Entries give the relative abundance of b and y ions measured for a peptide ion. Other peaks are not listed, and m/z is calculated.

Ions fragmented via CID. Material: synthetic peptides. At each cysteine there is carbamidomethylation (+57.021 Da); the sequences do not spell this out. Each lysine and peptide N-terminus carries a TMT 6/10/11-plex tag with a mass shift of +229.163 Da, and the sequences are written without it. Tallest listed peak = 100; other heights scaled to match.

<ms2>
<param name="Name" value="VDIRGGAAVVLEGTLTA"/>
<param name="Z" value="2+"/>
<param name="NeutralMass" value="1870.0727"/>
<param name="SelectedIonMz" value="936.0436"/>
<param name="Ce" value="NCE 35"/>
<peakList>
  <pt mz="329.239" intensity="4" ann="b1"/>
  <pt mz="444.266" intensity="54" ann="b2"/>
  <pt mz="462.256" intensity="2" ann="y5"/>
  <pt mz="485.288" intensity="4" ann="b8^2+"/>
  <pt mz="534.822" intensity="5" ann="b9^2+"/>
  <pt mz="557.350" intensity="5" ann="b3"/>
  <pt mz="584.356" intensity="24" ann="b10^2+"/>
  <pt mz="591.298" intensity="4" ann="y6"/>
  <pt mz="640.898" intensity="26" ann="b11^2+"/>
  <pt mz="704.383" intensity="8" ann="y7"/>
  <pt mz="705.419" intensity="70" ann="b12^2+"/>
  <pt mz="713.451" intensity="11" ann="b4"/>
  <pt mz="714.414" intensity="7" ann="y15^2+"/>
  <pt mz="733.930" intensity="41" ann="b13^2+"/>
  <pt mz="770.472" intensity="31" ann="b5"/>
  <pt mz="771.928" intensity="5" ann="y16^2+"/>
  <pt mz="784.454" intensity="100" ann="b14^2+"/>
  <pt mz="803.451" intensity="7" ann="y8"/>
  <pt mz="827.494" intensity="17" ann="b6"/>
  <pt mz="840.996" intensity="86" ann="b15^2+"/>
  <pt mz="891.520" intensity="89" ann="b16^2+"/>
  <pt mz="898.531" intensity="19" ann="b7"/>
  <pt mz="902.519" intensity="9" ann="y9"/>
  <pt mz="969.568" intensity="7" ann="b8"/>
  <pt mz="973.556" intensity="1" ann="y10"/>
  <pt mz="1044.594" intensity="2" ann="y11"/>
  <pt mz="1068.636" intensity="18" ann="b9"/>
  <pt mz="1101.615" intensity="1" ann="y12"/>
  <pt mz="1158.636" intensity="3" ann="y13"/>
  <pt mz="1167.705" intensity="22" ann="b10"/>
  <pt mz="1280.789" intensity="19" ann="b11"/>
  <pt mz="1314.738" intensity="4" ann="y14"/>
  <pt mz="1409.831" intensity="15" ann="b12"/>
  <pt mz="1427.822" intensity="48" ann="y15"/>
  <pt mz="1466.853" intensity="5" ann="b13"/>
  <pt mz="1542.849" intensity="5" ann="y16"/>
  <pt mz="1567.901" intensity="4" ann="b14"/>
  <pt mz="1680.985" intensity="1" ann="b15"/>
</peakList>
</ms2>

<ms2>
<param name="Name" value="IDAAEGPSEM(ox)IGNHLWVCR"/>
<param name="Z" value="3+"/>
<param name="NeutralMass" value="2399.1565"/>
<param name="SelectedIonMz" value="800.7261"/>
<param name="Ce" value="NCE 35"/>
<peakList>
  <pt mz="335.150" intensity="14" ann="y2"/>
  <pt mz="434.218" intensity="29" ann="y3"/>
  <pt mz="435.724" intensity="14" ann="y6^2+"/>
  <pt mz="458.281" intensity="29" ann="b2"/>
  <pt mz="521.256" intensity="7" ann="y8^2+"/>
  <pt mz="529.318" intensity="14" ann="b3"/>
  <pt mz="577.798" intensity="14" ann="y9^2+"/>
  <pt mz="600.355" intensity="29" ann="b4"/>
  <pt mz="620.297" intensity="100" ann="y4"/>
  <pt mz="651.316" intensity="14" ann="y10^2+"/>
  <pt mz="715.837" intensity="7" ann="y11^2+"/>
  <pt mz="729.398" intensity="71" ann="b5"/>
  <pt mz="733.381" intensity="50" ann="y5"/>
  <pt mz="786.419" intensity="57" ann="b6"/>
  <pt mz="834.398" intensity="50" ann="b14^2+"/>
  <pt mz="836.390" intensity="21" ann="y14^2+"/>
  <pt mz="870.440" intensity="29" ann="y6"/>
  <pt mz="883.472" intensity="7" ann="b7"/>
  <pt mz="890.940" intensity="50" ann="b15^2+"/>
  <pt mz="970.504" intensity="21" ann="b8"/>
  <pt mz="971.949" intensity="14" ann="y17^2+"/>
  <pt mz="983.980" intensity="14" ann="b16^2+"/>
  <pt mz="984.483" intensity="43" ann="y7"/>
  <pt mz="1029.462" intensity="7" ann="y18^2+"/>
  <pt mz="1033.514" intensity="29" ann="b17^2+"/>
  <pt mz="1041.505" intensity="64" ann="y8"/>
  <pt mz="1099.547" intensity="21" ann="b9"/>
  <pt mz="1113.530" intensity="14" ann="b18^2+"/>
  <pt mz="1154.589" intensity="21" ann="y9"/>
  <pt mz="1246.582" intensity="14" ann="b10"/>
</peakList>
</ms2>

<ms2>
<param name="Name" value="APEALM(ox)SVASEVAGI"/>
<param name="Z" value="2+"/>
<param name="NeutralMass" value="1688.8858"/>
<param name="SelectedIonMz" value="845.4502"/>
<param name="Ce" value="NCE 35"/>
<peakList>
  <pt mz="301.207" intensity="27" ann="b1"/>
  <pt mz="359.229" intensity="18" ann="y4"/>
  <pt mz="488.271" intensity="5" ann="y5"/>
  <pt mz="527.303" intensity="14" ann="b3"/>
  <pt mz="575.304" intensity="14" ann="y6"/>
  <pt mz="598.340" intensity="14" ann="b4"/>
  <pt mz="646.341" intensity="32" ann="y7"/>
  <pt mz="711.424" intensity="32" ann="b5"/>
  <pt mz="745.409" intensity="9" ann="y8"/>
  <pt mz="832.441" intensity="9" ann="y9"/>
  <pt mz="858.459" intensity="32" ann="b6"/>
  <pt mz="945.491" intensity="18" ann="b7"/>
  <pt mz="979.477" intensity="5" ann="y10"/>
  <pt mz="1044.560" intensity="100" ann="b8"/>
  <pt mz="1092.561" intensity="9" ann="y11"/>
  <pt mz="1115.597" intensity="64" ann="b9"/>
  <pt mz="1163.598" intensity="9" ann="y12"/>
  <pt mz="1202.629" intensity="14" ann="b10"/>
  <pt mz="1331.671" intensity="32" ann="b11"/>
  <pt mz="1389.693" intensity="36" ann="y14"/>
</peakList>
</ms2>

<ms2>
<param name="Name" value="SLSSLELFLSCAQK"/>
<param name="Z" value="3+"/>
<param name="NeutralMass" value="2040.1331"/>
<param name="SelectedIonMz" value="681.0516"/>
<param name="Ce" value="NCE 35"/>
<peakList>
  <pt mz="368.205" intensity="7" ann="y4^2+"/>
  <pt mz="376.276" intensity="100" ann="y1"/>
  <pt mz="411.721" intensity="18" ann="y5^2+"/>
  <pt mz="468.263" intensity="9" ann="y6^2+"/>
  <pt mz="504.334" intensity="91" ann="y2"/>
  <pt mz="517.318" intensity="2" ann="b3"/>
  <pt mz="541.797" intensity="7" ann="y7^2+"/>
  <pt mz="575.371" intensity="60" ann="y3"/>
  <pt mz="598.339" intensity="7" ann="y8^2+"/>
  <pt mz="604.350" intensity="7" ann="b4"/>
  <pt mz="662.860" intensity="73" ann="y9^2+"/>
  <pt mz="717.434" intensity="13" ann="b5"/>
  <pt mz="719.402" intensity="7" ann="y10^2+"/>
  <pt mz="735.402" intensity="38" ann="y4"/>
  <pt mz="762.918" intensity="2" ann="y11^2+"/>
  <pt mz="806.434" intensity="7" ann="y12^2+"/>
  <pt mz="822.434" intensity="64" ann="y5"/>
  <pt mz="846.477" intensity="18" ann="b6"/>
  <pt mz="935.518" intensity="11" ann="y6"/>
  <pt mz="959.561" intensity="29" ann="b7"/>
  <pt mz="1106.630" intensity="24" ann="b8"/>
  <pt mz="1219.714" intensity="22" ann="b9"/>
  <pt mz="1306.746" intensity="7" ann="b10"/>
</peakList>
</ms2>

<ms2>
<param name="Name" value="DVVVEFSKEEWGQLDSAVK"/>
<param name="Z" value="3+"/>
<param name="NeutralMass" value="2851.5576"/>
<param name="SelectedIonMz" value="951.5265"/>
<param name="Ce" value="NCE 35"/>
<peakList>
  <pt mz="273.694" intensity="1" ann="y3^2+"/>
  <pt mz="345.197" intensity="15" ann="b1"/>
  <pt mz="376.276" intensity="24" ann="y1"/>
  <pt mz="444.266" intensity="16" ann="b2"/>
  <pt mz="475.344" intensity="13" ann="y2"/>
  <pt mz="543.334" intensity="22" ann="b3"/>
  <pt mz="546.381" intensity="8" ann="y3"/>
  <pt mz="616.845" intensity="2" ann="y9^2+"/>
  <pt mz="633.413" intensity="74" ann="y4"/>
  <pt mz="642.402" intensity="15" ann="b4"/>
  <pt mz="681.905" intensity="13" ann="b8^2+"/>
  <pt mz="746.427" intensity="27" ann="b9^2+"/>
  <pt mz="748.440" intensity="24" ann="y5"/>
  <pt mz="771.445" intensity="21" ann="b5"/>
  <pt mz="810.948" intensity="34" ann="b10^2+"/>
  <pt mz="861.524" intensity="16" ann="y6"/>
  <pt mz="903.988" intensity="17" ann="b11^2+"/>
  <pt mz="918.513" intensity="11" ann="b6"/>
  <pt mz="924.517" intensity="7" ann="y12^2+"/>
  <pt mz="932.498" intensity="6" ann="b12^2+"/>
  <pt mz="968.033" intensity="10" ann="y13^2+"/>
  <pt mz="989.583" intensity="7" ann="y7"/>
  <pt mz="996.528" intensity="41" ann="b13^2+"/>
  <pt mz="1005.545" intensity="5" ann="b7"/>
  <pt mz="1041.567" intensity="26" ann="y14^2+"/>
  <pt mz="1046.604" intensity="24" ann="y8"/>
  <pt mz="1053.070" intensity="26" ann="b14^2+"/>
  <pt mz="1106.089" intensity="22" ann="y15^2+"/>
  <pt mz="1110.583" intensity="100" ann="b15^2+"/>
  <pt mz="1154.099" intensity="12" ann="b16^2+"/>
  <pt mz="1155.623" intensity="16" ann="y16^2+"/>
  <pt mz="1189.618" intensity="19" ann="b17^2+"/>
  <pt mz="1205.157" intensity="22" ann="y17^2+"/>
  <pt mz="1232.684" intensity="19" ann="y9"/>
  <pt mz="1239.152" intensity="26" ann="b18^2+"/>
  <pt mz="1254.691" intensity="19" ann="y18^2+"/>
  <pt mz="1361.726" intensity="8" ann="y10"/>
  <pt mz="1362.803" intensity="9" ann="b8"/>
  <pt mz="1490.769" intensity="5" ann="y11"/>
  <pt mz="1491.846" intensity="6" ann="b9"/>
  <pt mz="1620.889" intensity="4" ann="b10"/>
  <pt mz="1806.968" intensity="1" ann="b11"/>
  <pt mz="1935.059" intensity="1" ann="y13"/>
  <pt mz="1992.048" intensity="1" ann="b13"/>
</peakList>
</ms2>

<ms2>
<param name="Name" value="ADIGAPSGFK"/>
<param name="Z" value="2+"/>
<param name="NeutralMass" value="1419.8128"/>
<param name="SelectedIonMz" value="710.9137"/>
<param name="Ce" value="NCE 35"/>
<peakList>
  <pt mz="301.207" intensity="9" ann="b1"/>
  <pt mz="376.276" intensity="22" ann="y1"/>
  <pt mz="416.234" intensity="78" ann="b2"/>
  <pt mz="523.344" intensity="6" ann="y2"/>
  <pt mz="529.318" intensity="20" ann="b3"/>
  <pt mz="560.814" intensity="5" ann="y9^2+"/>
  <pt mz="580.366" intensity="12" ann="y3"/>
  <pt mz="586.340" intensity="32" ann="b4"/>
  <pt mz="657.377" intensity="68" ann="b5"/>
  <pt mz="667.398" intensity="9" ann="y4"/>
  <pt mz="754.430" intensity="2" ann="b6"/>
  <pt mz="764.450" intensity="100" ann="y5"/>
  <pt mz="835.488" intensity="13" ann="y6"/>
  <pt mz="841.462" intensity="6" ann="b7"/>
  <pt mz="892.509" intensity="41" ann="y7"/>
  <pt mz="898.483" intensity="8" ann="b8"/>
  <pt mz="1005.593" intensity="46" ann="y8"/>
  <pt mz="1045.552" intensity="8" ann="b9"/>
  <pt mz="1120.620" intensity="10" ann="y9"/>
</peakList>
</ms2>

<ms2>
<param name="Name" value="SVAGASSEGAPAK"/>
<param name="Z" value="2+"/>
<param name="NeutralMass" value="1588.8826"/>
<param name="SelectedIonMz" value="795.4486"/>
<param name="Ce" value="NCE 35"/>
<peakList>
  <pt mz="317.202" intensity="16" ann="b1"/>
  <pt mz="376.276" intensity="23" ann="y1"/>
  <pt mz="416.271" intensity="20" ann="b2"/>
  <pt mz="447.313" intensity="3" ann="y2"/>
  <pt mz="487.308" intensity="20" ann="b3"/>
  <pt mz="488.269" intensity="3" ann="y8^2+"/>
  <pt mz="544.329" intensity="100" ann="b4"/>
  <pt mz="587.817" intensity="8" ann="y11^2+"/>
  <pt mz="615.366" intensity="32" ann="b5"/>
  <pt mz="672.424" intensity="40" ann="y5"/>
  <pt mz="702.398" intensity="16" ann="b6"/>
  <pt mz="801.467" intensity="3" ann="y6"/>
  <pt mz="888.499" intensity="16" ann="y7"/>
  <pt mz="918.473" intensity="28" ann="b8"/>
  <pt mz="975.494" intensity="47" ann="b9"/>
  <pt mz="1046.532" intensity="58" ann="b10"/>
  <pt mz="1103.589" intensity="25" ann="y10"/>
  <pt mz="1143.584" intensity="1" ann="b11"/>
  <pt mz="1174.627" intensity="23" ann="y11"/>
  <pt mz="1214.621" intensity="7" ann="b12"/>
  <pt mz="1273.695" intensity="7" ann="y12"/>
</peakList>
</ms2>

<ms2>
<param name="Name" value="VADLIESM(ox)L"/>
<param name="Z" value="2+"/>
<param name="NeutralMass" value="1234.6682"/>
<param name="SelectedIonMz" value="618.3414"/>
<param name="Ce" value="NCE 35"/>
<peakList>
  <pt mz="279.137" intensity="11" ann="y2"/>
  <pt mz="329.239" intensity="2" ann="b1"/>
  <pt mz="366.169" intensity="30" ann="y3"/>
  <pt mz="400.276" intensity="2" ann="b2"/>
  <pt mz="495.212" intensity="30" ann="y4"/>
  <pt mz="515.303" intensity="4" ann="b3"/>
  <pt mz="608.296" intensity="9" ann="y5"/>
  <pt mz="628.387" intensity="11" ann="b4"/>
  <pt mz="721.380" intensity="2" ann="y6"/>
  <pt mz="741.471" intensity="77" ann="b5"/>
  <pt mz="870.513" intensity="100" ann="b6"/>
  <pt mz="907.444" intensity="2" ann="y8"/>
  <pt mz="957.545" intensity="23" ann="b7"/>
  <pt mz="1104.581" intensity="4" ann="b8"/>
</peakList>
</ms2>

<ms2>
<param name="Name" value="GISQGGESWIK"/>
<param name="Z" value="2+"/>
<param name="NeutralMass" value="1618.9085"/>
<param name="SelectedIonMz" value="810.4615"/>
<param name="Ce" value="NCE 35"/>
<peakList>
  <pt mz="287.192" intensity="23" ann="b1"/>
  <pt mz="376.276" intensity="92" ann="y1"/>
  <pt mz="400.276" intensity="38" ann="b2"/>
  <pt mz="487.308" intensity="24" ann="b3"/>
  <pt mz="489.360" intensity="51" ann="y2"/>
  <pt mz="503.282" intensity="1" ann="y7^2+"/>
  <pt mz="567.311" intensity="1" ann="y8^2+"/>
  <pt mz="615.366" intensity="37" ann="b4"/>
  <pt mz="667.369" intensity="2" ann="y10^2+"/>
  <pt mz="672.388" intensity="18" ann="b5"/>
  <pt mz="675.439" intensity="33" ann="y3"/>
  <pt mz="729.409" intensity="24" ann="b6"/>
  <pt mz="762.471" intensity="98" ann="y4"/>
  <pt mz="858.452" intensity="95" ann="b7"/>
  <pt mz="891.514" intensity="12" ann="y5"/>
  <pt mz="945.484" intensity="41" ann="b8"/>
  <pt mz="948.535" intensity="24" ann="y6"/>
  <pt mz="1005.557" intensity="81" ann="y7"/>
  <pt mz="1131.563" intensity="53" ann="b9"/>
  <pt mz="1133.615" intensity="17" ann="y8"/>
  <pt mz="1220.647" intensity="76" ann="y9"/>
  <pt mz="1244.647" intensity="100" ann="b10"/>
  <pt mz="1333.731" intensity="7" ann="y10"/>
</peakList>
</ms2>

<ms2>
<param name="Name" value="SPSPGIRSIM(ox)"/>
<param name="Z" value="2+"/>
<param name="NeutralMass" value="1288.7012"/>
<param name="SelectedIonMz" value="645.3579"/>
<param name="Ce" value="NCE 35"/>
<peakList>
  <pt mz="279.137" intensity="3" ann="y2"/>
  <pt mz="317.202" intensity="55" ann="b1"/>
  <pt mz="318.181" intensity="3" ann="y5^2+"/>
  <pt mz="366.169" intensity="1" ann="y3"/>
  <pt mz="395.218" intensity="2" ann="y7^2+"/>
  <pt mz="414.255" intensity="2" ann="b2"/>
  <pt mz="462.777" intensity="27" ann="b7^2+"/>
  <pt mz="487.260" intensity="5" ann="y9^2+"/>
  <pt mz="501.287" intensity="21" ann="b3"/>
  <pt mz="506.293" intensity="24" ann="b8^2+"/>
  <pt mz="522.270" intensity="3" ann="y4"/>
  <pt mz="562.835" intensity="71" ann="b9^2+"/>
  <pt mz="598.340" intensity="13" ann="b4"/>
  <pt mz="635.354" intensity="10" ann="y5"/>
  <pt mz="655.361" intensity="6" ann="b5"/>
  <pt mz="692.376" intensity="1" ann="y6"/>
  <pt mz="768.445" intensity="16" ann="b6"/>
  <pt mz="789.429" intensity="14" ann="y7"/>
  <pt mz="876.461" intensity="4" ann="y8"/>
  <pt mz="973.514" intensity="100" ann="y9"/>
  <pt mz="1124.662" intensity="2" ann="b9"/>
</peakList>
</ms2>

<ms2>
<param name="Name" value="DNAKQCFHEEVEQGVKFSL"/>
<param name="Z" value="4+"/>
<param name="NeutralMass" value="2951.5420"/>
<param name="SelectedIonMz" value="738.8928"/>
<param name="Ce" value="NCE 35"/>
<peakList>
  <pt mz="345.197" intensity="1" ann="b1"/>
  <pt mz="544.293" intensity="3" ann="y12^3+"/>
  <pt mz="568.829" intensity="1" ann="y8^2+"/>
  <pt mz="588.316" intensity="3" ann="b6^2+"/>
  <pt mz="593.316" intensity="1" ann="y13^3+"/>
  <pt mz="649.321" intensity="100" ann="b12^3+"/>
  <pt mz="661.850" intensity="14" ann="b7^2+"/>
  <pt mz="682.885" intensity="6" ann="y10^2+"/>
  <pt mz="711.014" intensity="54" ann="b14^3+"/>
  <pt mz="723.460" intensity="29" ann="y4"/>
  <pt mz="730.379" intensity="1" ann="b8^2+"/>
  <pt mz="744.037" intensity="10" ann="b15^3+"/>
  <pt mz="794.901" intensity="9" ann="b9^2+"/>
  <pt mz="822.529" intensity="10" ann="y5"/>
  <pt mz="859.422" intensity="16" ann="b10^2+"/>
  <pt mz="863.123" intensity="23" ann="b16^3+"/>
  <pt mz="870.125" intensity="4" ann="y18^3+"/>
  <pt mz="879.550" intensity="41" ann="y6"/>
  <pt mz="889.470" intensity="1" ann="y13^2+"/>
  <pt mz="908.956" intensity="14" ann="b11^2+"/>
  <pt mz="912.146" intensity="1" ann="b17^3+"/>
  <pt mz="941.156" intensity="1" ann="b18^3+"/>
  <pt mz="973.478" intensity="20" ann="b12^2+"/>
  <pt mz="1007.609" intensity="16" ann="y7"/>
  <pt mz="1037.507" intensity="6" ann="b13^2+"/>
  <pt mz="1066.018" intensity="4" ann="b14^2+"/>
  <pt mz="1115.552" intensity="1" ann="b15^2+"/>
  <pt mz="1136.651" intensity="11" ann="y8"/>
  <pt mz="1235.720" intensity="4" ann="y9"/>
  <pt mz="1364.762" intensity="1" ann="y10"/>
</peakList>
</ms2>